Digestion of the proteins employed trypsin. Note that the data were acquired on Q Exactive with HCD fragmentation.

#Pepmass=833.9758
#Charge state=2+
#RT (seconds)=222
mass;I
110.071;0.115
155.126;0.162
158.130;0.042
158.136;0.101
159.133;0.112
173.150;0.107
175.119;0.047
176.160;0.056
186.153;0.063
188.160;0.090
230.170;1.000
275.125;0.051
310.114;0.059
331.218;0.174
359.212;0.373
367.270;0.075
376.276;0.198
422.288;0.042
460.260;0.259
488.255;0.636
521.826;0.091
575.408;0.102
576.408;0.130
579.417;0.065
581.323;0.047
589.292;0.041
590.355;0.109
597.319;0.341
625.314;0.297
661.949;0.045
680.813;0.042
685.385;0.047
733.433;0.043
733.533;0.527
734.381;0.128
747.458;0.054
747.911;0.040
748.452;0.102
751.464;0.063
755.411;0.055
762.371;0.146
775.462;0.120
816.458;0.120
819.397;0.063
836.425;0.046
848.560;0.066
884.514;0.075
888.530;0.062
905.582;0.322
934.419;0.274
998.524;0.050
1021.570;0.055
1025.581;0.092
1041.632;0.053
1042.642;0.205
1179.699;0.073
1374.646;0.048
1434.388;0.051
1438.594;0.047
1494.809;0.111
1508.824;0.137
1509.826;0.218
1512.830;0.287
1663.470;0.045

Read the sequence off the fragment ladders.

For precursor m/z 833.9758 and charge 2+: neutral mass 1665.937 Da.

y ions read from the C-terminal end; the starting point is water plus a proton (19.018):
y1 376.276: +357.258 = K(+229.16)
y2 733.533: +357.257 = K(+229.16)
y3 848.560: +115.027 = D
y4 905.582: +57.022 = G
y5 1042.642: +137.060 = H
y6 1179.699: +137.057 = H
Spacing between the final y ion and MH+: 487.25 = a mass that would fit E + E, after taking off the terminal +229.16

b ladder (N-terminus first), start = proton (1.007):
b1 359.212: +358.205 = E with the terminal +229.16
b2 488.255: +129.043 = E
b3 625.314: +137.059 = H
b4 762.371: +137.057 = H
b5 819.397: +57.026 = G
b6 934.419: +115.022 = D
Final b -> MH+ less water: 714.51 = a mass that would fit K(+229.16) + K(+229.16)

The matched peptide reads (+229.16)-EEHHGDK(+229.16)K(+229.16) and has a calculated mass of 1665.941 Da.

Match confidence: confident, 99%
Fragment ions: 110.071 (imm(H)), 230.170 (whole tag), 275.125 (internal-HH), 310.114 (internal-HGD), 331.218 (a1), 359.212 (b1), 376.276 (y1), 460.260 (a2), 488.255 (b2), 521.826 (y5++), 590.355 (y6++), 597.319 (a3), 625.314 (b3), 733.533 (y2), 734.381 (a4), 762.371 (b4), 819.397 (b5), 848.560 (y3), 905.582 (y4), 934.419 (b6), 1042.642 (y5), 1179.699 (y6)